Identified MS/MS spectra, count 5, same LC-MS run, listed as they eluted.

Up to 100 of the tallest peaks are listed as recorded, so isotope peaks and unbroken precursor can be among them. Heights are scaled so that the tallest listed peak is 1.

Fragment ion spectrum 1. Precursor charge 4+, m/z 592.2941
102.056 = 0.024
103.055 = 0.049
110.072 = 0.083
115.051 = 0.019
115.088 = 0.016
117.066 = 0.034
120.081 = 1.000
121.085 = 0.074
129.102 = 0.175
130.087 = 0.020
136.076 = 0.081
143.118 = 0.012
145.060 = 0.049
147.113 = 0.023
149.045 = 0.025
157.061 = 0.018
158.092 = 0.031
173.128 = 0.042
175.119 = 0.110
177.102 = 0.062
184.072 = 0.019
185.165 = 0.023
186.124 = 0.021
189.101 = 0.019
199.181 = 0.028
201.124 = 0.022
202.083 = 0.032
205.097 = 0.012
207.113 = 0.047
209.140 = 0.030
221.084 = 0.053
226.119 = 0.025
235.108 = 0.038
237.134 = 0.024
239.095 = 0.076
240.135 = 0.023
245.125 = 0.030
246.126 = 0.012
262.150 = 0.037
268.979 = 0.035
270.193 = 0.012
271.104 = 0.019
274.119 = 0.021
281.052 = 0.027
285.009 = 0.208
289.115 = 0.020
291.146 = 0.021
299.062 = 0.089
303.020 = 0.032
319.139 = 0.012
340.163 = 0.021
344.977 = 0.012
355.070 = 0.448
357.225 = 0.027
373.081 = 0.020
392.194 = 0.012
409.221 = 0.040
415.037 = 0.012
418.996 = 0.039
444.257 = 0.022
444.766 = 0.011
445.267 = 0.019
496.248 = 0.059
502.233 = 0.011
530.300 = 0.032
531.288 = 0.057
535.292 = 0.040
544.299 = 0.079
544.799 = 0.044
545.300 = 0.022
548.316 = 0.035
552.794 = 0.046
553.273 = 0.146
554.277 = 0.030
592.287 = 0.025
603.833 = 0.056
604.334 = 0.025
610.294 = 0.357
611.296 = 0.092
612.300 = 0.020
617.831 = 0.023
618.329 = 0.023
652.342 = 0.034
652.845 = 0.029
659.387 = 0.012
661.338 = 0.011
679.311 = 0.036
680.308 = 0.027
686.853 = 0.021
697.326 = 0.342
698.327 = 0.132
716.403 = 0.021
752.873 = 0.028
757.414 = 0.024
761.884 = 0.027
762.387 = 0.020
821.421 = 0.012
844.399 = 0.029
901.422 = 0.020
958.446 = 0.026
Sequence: RISSSKGSLGGGFSSGGFSGGSFSR
Conf.: 0.99
Next best: nothing close
Modified residues: none; Monoisotopic mass: 2365.1411 Da; Backbone bonds with an ion: 19 of 24; Order taken from the database: R1-I2, S8-G12
Peak annotations: 115.051 [internal-GG]; 117.066 [internal-GS-CO]; 120.081 [immonium F]; 121.085 [immonium F isotope]; 145.060 [internal-GS]; 158.092 [y(1)-NH3]; 173.128 [internal-IS-CO]; 175.119 [y(1)]; 177.102 [internal-GF-CO]; 184.072 [internal-SGG-H2O]; 186.124 [internal-KG]; 201.124 [internal-IS]; 202.083 [internal-SGG]; 205.097 [internal-GF]; 207.113 [internal-FS-CO]; 235.108 [internal-FS]; 245.125 [y(2)-NH3]; 246.126 [y(2)-NH3 isotope]; 262.150 [y(2)]; 270.193 [b(2)]; 289.115 [internal-SSGG]; 319.139 [internal-GGGF]; 340.163 [y(7)-H2O++]; 357.225 [b(3)]; 392.194 [y(3)-NH3]; 409.221 [y(3)]; 444.257 [b(4)]; 496.248 [y(4)]; 531.288 [b(5)]; 535.292 [b(12)-H2O++]; 544.299 [b(12)++]; 544.799 [b(12)++ isotope]; 545.300 [b(12)++ 2nd isotope]; 553.273 [y(5)]; 554.277 [y(5) isotope]; 610.294 [y(6)]; 611.296 [y(6) isotope]; 612.300 [y(6) 2nd isotope]; 617.831 [b(13)++]; 618.329 [b(13)++ isotope]; 652.342 [b(14)-H2O++]; 652.845 [b(14)-H2O++ isotope]; 659.387 [b(6)]; 661.338 [b(14)++]; 679.311 [y(7)-H2O]; 680.308 [y(7)-H2O isotope]; 697.326 [y(7)]; 698.327 [y(7) isotope]; 716.403 [b(7)]; 752.873 [b(17)-H2O++]; 761.884 [b(17)++]; 762.387 [b(17)++ isotope]; 844.399 [y(8)]; 901.422 [y(9)]; 958.446 [y(10)]

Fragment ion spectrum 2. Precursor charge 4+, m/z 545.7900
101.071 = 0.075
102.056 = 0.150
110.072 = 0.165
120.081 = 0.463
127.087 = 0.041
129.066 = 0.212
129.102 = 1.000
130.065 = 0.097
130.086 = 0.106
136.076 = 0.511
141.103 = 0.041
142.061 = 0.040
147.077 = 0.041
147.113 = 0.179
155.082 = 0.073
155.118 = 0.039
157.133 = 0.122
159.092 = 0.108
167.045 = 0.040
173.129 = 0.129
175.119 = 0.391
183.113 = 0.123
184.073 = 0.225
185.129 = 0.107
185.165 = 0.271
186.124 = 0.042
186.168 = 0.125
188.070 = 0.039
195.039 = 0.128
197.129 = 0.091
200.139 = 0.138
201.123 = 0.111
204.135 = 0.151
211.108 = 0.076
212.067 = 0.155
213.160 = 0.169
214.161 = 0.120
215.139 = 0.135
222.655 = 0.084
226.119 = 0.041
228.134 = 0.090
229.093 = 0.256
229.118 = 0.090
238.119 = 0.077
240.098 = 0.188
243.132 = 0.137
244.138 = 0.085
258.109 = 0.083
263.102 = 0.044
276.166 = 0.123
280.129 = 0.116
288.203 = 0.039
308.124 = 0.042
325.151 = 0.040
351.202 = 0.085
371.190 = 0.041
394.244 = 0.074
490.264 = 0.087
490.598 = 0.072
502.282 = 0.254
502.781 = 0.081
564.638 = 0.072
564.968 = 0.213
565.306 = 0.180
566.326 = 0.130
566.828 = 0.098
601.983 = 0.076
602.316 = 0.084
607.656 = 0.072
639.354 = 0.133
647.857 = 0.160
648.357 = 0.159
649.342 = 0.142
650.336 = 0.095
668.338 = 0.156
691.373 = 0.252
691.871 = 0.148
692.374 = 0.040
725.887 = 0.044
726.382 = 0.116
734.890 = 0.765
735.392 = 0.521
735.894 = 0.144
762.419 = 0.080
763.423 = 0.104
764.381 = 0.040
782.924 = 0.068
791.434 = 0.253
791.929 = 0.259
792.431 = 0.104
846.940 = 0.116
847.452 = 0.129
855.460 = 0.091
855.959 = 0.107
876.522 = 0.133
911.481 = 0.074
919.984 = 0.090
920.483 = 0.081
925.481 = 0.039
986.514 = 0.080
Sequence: NNIEQISSYKSEITELRR
Conf.: 0.99
Next best: nothing close
Modified residues: none; Monoisotopic mass: 2179.1233 Da; Backbone bonds with an ion: 12 of 17; Order taken from the database: S11-E12, I13-E15, L16-R17
Peak annotations: 101.071 [immonium Q]; 102.056 [immonium E]; 136.076 [immonium Y]; 175.119 [y(1)]; 212.067 [b(2)-NH3]; 222.655 [y(3)++]; 229.093 [b(2)]; 325.151 [b(3)-NH3]; 371.190 [internal-IEQ]; 394.244 [y(6)++]; 490.264 [y(12)+++]; 490.598 [y(12)+++ isotope]; 502.282 [y(8)++]; 502.781 [y(8)++ isotope]; 566.326 [y(9)++]; 566.828 [y(9)++ isotope]; 639.354 [y(10)-NH3++]; 647.857 [y(10)++]; 648.357 [y(10)++ isotope]; 691.373 [y(11)++]; 691.871 [y(11)++ isotope]; 692.374 [y(11)++ 2nd isotope]; 725.887 [y(12)-H2O++]; 726.382 [y(12)-NH3++]; 734.890 [y(12)++]; 735.392 [y(12)++ isotope]; 735.894 [y(12)++ 2nd isotope]; 782.924 [y(13)-NH3++]; 791.434 [y(13)++]; 791.929 [y(13)++ isotope]; 792.431 [y(13)++ 2nd isotope]; 846.940 [y(14)-NH3++]; 855.460 [y(14)++]; 855.959 [y(14)++ isotope]; 911.481 [y(15)-NH3++]; 919.984 [y(15)++]; 920.483 [y(15)++ isotope]; 986.514 [y(8)-NH3]

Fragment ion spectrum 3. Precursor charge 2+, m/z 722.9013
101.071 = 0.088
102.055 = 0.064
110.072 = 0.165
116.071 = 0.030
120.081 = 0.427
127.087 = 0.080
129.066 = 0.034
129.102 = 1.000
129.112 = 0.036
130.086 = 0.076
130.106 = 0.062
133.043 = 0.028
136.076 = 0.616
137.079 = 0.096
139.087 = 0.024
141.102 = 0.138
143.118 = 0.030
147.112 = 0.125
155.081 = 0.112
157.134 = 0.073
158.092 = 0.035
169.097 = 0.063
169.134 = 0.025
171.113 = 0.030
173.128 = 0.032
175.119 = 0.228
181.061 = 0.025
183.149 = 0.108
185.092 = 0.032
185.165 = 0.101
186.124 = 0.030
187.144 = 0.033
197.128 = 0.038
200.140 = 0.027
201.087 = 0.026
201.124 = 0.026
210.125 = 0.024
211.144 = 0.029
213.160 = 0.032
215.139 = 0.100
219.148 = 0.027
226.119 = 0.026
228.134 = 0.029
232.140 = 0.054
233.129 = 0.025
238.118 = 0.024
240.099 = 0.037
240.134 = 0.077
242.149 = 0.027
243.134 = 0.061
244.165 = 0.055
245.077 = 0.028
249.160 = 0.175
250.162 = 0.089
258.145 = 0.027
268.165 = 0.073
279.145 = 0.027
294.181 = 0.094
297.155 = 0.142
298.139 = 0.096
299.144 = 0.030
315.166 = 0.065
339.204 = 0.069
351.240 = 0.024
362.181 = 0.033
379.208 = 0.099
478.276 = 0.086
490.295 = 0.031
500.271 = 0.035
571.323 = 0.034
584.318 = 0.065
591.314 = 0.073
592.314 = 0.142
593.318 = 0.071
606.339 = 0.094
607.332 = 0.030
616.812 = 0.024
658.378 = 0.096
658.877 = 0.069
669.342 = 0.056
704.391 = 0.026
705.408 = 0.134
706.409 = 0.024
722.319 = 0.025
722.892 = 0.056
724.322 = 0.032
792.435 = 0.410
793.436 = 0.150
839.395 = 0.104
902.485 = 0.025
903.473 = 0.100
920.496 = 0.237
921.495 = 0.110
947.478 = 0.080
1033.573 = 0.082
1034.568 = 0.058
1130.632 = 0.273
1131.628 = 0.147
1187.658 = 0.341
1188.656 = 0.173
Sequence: [Acetyl]-SKGPLQSVQVFGR
Conf.: 0.99
Next best: nothing close
Modified residues: acetylation on the N-terminus; Monoisotopic mass: 1443.7834 Da; Backbone bonds with an ion: 12 of 12; Order taken from the database: none
Peak annotations: 101.071 [immonium Q]; 102.055 [a(1)]; 120.081 [immonium F]; 129.112 [immonium R]; 158.092 [y(1)-NH3]; 175.119 [y(1)]; 232.140 [y(2)]; 240.134 [b(2)-H2O]; 258.145 [b(2)]; 268.165 [internal-GPL]; 297.155 [b(3)-H2O]; 298.139 [b(3)-NH3]; 299.144 [b(3)-NH3 isotope]; 315.166 [b(3)]; 339.204 [internal-PLQ]; 362.181 [y(3)-NH3]; 379.208 [y(3)]; 478.276 [y(4)]; 606.339 [y(5)]; 607.332 [b(11)++]; 658.378 [y(12)++]; 658.877 [y(12)++ isotope]; 705.408 [y(6)]; 706.409 [y(6) isotope]; 792.435 [y(7)]; 793.436 [y(7) isotope]; 902.485 [y(8)-H2O]; 903.473 [y(8)-NH3]; 920.496 [y(8)]; 921.495 [y(8) isotope]; 1033.573 [y(9)]; 1034.568 [y(9) isotope]; 1130.632 [y(10)]; 1131.628 [y(10) isotope]; 1187.658 [y(11)]; 1188.656 [y(11) isotope]

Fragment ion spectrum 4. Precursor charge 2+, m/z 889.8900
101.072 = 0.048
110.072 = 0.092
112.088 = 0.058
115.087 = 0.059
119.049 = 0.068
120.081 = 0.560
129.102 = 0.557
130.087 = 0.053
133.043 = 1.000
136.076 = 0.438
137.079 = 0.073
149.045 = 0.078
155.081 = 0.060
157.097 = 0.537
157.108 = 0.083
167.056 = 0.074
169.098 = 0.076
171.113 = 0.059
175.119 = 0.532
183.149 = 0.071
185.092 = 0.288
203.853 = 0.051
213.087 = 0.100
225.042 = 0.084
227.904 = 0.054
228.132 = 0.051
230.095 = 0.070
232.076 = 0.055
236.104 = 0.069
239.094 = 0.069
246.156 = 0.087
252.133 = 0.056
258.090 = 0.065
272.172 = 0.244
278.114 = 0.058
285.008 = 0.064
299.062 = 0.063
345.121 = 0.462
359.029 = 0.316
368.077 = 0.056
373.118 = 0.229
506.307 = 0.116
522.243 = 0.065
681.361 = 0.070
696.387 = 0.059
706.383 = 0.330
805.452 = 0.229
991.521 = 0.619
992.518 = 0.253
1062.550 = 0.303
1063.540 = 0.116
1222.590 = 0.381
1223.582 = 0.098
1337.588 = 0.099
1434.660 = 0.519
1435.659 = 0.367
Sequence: SPC[Carbamidomethyl]PDC[Carbamidomethyl]AGEVAEFLAR
Conf.: 0.90
Next best: nothing close
Modified residues: carbamidomethylation on C3 and carbamidomethylation on C6; Monoisotopic mass: 1777.7764 Da; Backbone bonds with an ion: 11 of 15; Order taken from the database: S1-P2, G8-E9, A11-E12, F13-L14
Peak annotations: 112.088 [immonium R-NH3]; 120.081 [immonium F]; 133.043 [immonium C(cam)]; 157.097 [a(2)]; 157.108 [y(1)-H2O]; 171.113 [internal-VA]; 175.119 [y(1)]; 185.092 [b(2)]; 213.087 [internal-PD]; 230.095 [internal-PC[Carbamidomethyl]-CO]; 232.076 [internal-C[Carbamidomethyl]A]; 246.156 [y(2)]; 258.090 [internal-PC[Carbamidomethyl]]; 345.121 [b(3)]; 373.118 [internal-C[Carbamidomethyl]PD]; 506.307 [y(4)]; 706.383 [y(6)]; 805.452 [y(7)]; 991.521 [y(9)]; 992.518 [y(9) isotope]; 1062.550 [y(10)]; 1222.590 [y(11)]; 1337.588 [y(12)]; 1434.660 [y(13)]; 1435.659 [y(13) isotope]

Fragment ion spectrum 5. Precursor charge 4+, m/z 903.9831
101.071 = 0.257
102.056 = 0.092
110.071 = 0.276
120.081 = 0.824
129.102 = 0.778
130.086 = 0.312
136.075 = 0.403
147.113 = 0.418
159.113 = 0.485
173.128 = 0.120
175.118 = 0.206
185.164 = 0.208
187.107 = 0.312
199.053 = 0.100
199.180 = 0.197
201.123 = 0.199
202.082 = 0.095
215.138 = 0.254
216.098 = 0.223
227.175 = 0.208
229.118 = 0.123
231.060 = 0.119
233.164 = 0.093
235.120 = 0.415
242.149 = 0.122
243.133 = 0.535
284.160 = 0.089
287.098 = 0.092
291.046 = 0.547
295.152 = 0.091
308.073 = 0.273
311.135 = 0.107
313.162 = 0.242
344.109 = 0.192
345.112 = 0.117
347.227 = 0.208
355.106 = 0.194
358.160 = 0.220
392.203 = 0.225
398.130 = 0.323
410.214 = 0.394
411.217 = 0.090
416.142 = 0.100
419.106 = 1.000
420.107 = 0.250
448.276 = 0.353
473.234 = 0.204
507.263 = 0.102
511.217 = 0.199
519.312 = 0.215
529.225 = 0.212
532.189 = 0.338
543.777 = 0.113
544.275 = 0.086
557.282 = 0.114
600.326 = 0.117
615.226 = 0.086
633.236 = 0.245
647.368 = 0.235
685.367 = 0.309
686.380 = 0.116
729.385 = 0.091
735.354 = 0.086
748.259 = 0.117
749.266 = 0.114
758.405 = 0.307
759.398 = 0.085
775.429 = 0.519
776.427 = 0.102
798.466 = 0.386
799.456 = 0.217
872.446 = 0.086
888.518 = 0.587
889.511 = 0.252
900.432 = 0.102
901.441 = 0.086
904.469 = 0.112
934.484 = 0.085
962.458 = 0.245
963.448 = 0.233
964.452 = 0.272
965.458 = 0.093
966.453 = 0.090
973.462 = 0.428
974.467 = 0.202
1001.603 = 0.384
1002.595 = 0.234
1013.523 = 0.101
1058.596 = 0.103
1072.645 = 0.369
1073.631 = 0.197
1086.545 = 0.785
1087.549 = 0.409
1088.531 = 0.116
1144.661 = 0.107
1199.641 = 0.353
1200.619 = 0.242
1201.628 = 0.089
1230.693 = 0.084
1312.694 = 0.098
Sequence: SVSQAQKDELILEGNDIELVSNSAALIQQATTVK
Conf.: 0.99
Next best: nothing close
Modified residues: none; Monoisotopic mass: 3611.8894 Da; Backbone bonds with an ion: 17 of 33; Order taken from the database: S1-V2, S3-A5, Q6-K7, D8-E9, E13-N22, S23-A24, T32-V33
Peak annotations: 101.071 [immonium Q]; 102.056 [immonium E]; 129.102 [y(1)-H2O]; 130.086 [y(1)-NH3]; 147.113 [y(1)]; 159.113 [a(2)]; 187.107 [b(2)]; 287.098 [internal-GND]; 347.227 [y(3)]; 358.160 [internal-DEL]; 416.142 [internal-EGND]; 448.276 [y(4)]; 473.234 [b(5)]; 519.312 [y(5)]; 543.777 [b(10)++]; 544.275 [b(10)++ isotope]; 600.326 [b(11)++]; 647.368 [y(6)]; 729.385 [b(7)]; 758.405 [y(7)-NH3]; 775.429 [y(7)]; 776.427 [y(7) isotope]; 888.518 [y(8)]; 973.462 [b(9)]; 974.467 [b(9) isotope]; 1001.603 [y(9)]; 1072.645 [y(10)]; 1086.545 [b(10)]; 1087.549 [b(10) isotope]; 1199.641 [b(11)]; 1230.693 [y(12)]; 1312.694 [b(12)]

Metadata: The analysed material came from Homo sapiens. Sample details: material: primary fibroblasts; treatment: untreated control; extract: nuclear protein fraction; method: LC-MS/MS Q Exactive, data-dependent, label-free. The fragmentation method was HCD.